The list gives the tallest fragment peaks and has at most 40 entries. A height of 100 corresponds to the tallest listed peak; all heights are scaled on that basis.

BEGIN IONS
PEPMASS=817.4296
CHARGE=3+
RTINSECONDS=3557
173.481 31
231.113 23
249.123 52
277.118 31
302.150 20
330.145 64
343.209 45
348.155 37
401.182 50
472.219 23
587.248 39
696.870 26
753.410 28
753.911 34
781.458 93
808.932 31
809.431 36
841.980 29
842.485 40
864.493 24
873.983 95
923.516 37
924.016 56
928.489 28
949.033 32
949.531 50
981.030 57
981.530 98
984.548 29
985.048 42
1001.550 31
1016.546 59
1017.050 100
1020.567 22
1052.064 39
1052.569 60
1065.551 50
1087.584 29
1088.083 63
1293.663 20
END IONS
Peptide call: EFAAADVIQLVEVHM[+15.9949]PLLDAPR (99%)
Modifications: oxidation on M15 | Elemental formula: C110H176N28O33S | Calculated monoisotopic mass: 2449.2675 Da | Intensity explained: 95% | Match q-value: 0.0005 | Residues the ladder does not order: E1-F2, I8-Q9, E12-V13, P16-D19, A20-R22
Annotated peaks:
249.123: a2
277.118: b2
330.145: b3-H2O
343.209: y3
348.155: b3
401.182: b4-H2O
472.219: b5-H2O
587.248: b6-H2O
696.870: y12^2
753.410: y13^2
753.911: y13^2 M+1
781.458: y7
808.932: y14-NH3^2
809.431: y14-NH3^2 M+1
841.980: y15-CH4SO^2
842.485: y15-CH4SO^2 M+1
864.493: y8-CH4SO
873.983: y15^2
923.516: y16^2
924.016: y16^2 M+1
928.489: y8
949.033: y17-CH4SO^2
949.531: y17-CH4SO^2 M+1
981.030: y17^2
981.530: y17^2 M+1
984.548: y18-CH4SO^2
985.048: y18-CH4SO^2 M+1
1001.550: y9-CH4SO
1016.546: y18^2
1017.050: y18^2 M+1
1052.064: y19^2
1052.569: y19^2 M+1
1065.551: y9
1087.584: y20^2
1088.083: y20^2 M+1
1293.663: y11

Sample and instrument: Species: Schizosaccharomyces japonicus. Recorded for this sample: material: vegetative cells; genotype: parental strain (untagged); treatment: no bait (parental control); extract: streptavidin enrichment of biotinylated proteins. Enzymatic digestion was performed using trypsin. The measurements used Orbitrap Fusion as the mass spectrometer and HCD for fragmentation.